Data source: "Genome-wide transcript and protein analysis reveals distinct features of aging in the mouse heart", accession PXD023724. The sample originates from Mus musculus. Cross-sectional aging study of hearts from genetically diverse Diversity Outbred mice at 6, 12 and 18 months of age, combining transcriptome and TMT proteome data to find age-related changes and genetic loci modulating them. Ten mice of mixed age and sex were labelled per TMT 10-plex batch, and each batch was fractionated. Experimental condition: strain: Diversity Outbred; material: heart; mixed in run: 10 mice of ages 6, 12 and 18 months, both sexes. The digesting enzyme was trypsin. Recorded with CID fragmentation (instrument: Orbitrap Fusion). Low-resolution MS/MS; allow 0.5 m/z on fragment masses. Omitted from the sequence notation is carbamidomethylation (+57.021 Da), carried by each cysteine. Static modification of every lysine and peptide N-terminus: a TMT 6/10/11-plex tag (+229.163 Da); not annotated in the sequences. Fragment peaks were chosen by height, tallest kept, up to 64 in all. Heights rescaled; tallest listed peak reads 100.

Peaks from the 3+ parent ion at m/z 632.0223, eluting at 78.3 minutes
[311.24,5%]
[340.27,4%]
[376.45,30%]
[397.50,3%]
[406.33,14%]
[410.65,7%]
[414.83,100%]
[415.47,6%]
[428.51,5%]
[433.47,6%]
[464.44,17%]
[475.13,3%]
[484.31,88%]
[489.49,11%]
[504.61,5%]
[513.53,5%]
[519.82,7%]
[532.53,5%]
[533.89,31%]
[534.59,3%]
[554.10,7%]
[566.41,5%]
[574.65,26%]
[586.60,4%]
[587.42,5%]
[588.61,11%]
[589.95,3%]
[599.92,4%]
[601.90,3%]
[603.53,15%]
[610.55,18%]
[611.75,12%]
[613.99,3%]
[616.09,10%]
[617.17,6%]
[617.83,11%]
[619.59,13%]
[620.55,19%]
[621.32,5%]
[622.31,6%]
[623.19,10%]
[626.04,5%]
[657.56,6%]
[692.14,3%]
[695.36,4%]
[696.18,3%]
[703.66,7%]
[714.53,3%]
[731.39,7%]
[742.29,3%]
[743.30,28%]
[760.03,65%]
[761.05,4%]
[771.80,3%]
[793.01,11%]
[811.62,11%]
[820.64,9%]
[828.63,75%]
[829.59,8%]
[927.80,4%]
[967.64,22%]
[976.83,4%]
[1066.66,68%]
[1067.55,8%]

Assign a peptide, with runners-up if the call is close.
- EANIYM[Oxidation]VPQNIK [99%]

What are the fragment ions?
376.45 y1, 414.83 y5²⁺, 464.44 y6²⁺, 484.31 b6²⁺, 489.49 y2, 533.89 b7²⁺, 603.53 y3, 619.59 y8²⁺, 657.56 b4, 703.66 b10²⁺, 714.53 y4-NH3, 760.03 b11²⁺, 811.62 y5-NH3, 820.64 b5, 828.63 y5, 829.59 y5+i, 927.80 y6, 967.64 b6, 1066.66 b7, 1067.55 b7+i

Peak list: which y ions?
y1, y2, y3, y5, y6 and y8.

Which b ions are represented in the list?
b4, b5, b6, b7, b10 and b11.

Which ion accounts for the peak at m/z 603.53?
Ion: y3. m/z: 603.53. Corresponds to the last 3 residues (NIK), charge 1+.